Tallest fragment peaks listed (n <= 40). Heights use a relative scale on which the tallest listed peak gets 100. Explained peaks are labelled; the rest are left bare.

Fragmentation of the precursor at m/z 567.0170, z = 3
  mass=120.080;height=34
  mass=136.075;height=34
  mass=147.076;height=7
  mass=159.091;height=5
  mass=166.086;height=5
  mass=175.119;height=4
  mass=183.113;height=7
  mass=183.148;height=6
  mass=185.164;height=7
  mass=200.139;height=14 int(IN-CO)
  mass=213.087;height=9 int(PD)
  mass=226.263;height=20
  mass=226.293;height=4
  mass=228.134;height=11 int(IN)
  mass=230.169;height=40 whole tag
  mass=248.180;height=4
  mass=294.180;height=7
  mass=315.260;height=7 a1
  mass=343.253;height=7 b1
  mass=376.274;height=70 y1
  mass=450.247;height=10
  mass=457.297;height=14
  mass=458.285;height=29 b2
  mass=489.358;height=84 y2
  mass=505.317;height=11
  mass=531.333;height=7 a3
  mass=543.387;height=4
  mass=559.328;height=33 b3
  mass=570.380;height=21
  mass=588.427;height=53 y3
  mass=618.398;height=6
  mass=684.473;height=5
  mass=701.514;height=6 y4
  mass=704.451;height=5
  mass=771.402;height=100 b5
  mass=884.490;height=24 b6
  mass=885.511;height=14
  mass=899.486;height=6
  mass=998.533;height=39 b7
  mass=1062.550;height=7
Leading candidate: [+229.1629]-LDTPDINIVLK[+229.1629] (very high, 99%)
Formula: C72[13C]8H137N15[15N]2O22
Precursor mass error: -2.4 ppm
Explained intensity: 68%
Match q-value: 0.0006
Protein match: NK-tumor recognition protein (NKTR, P30414)
Neutral mass: 1698.029 Da
Order not shown by the fragments: P4-D5

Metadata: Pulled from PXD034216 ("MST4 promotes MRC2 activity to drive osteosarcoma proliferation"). The sample was taken from Homo sapiens. Proteins were digested with trypsin. Tandem mass spectra were obtained on Orbitrap Fusion by means of HCD fragmentation.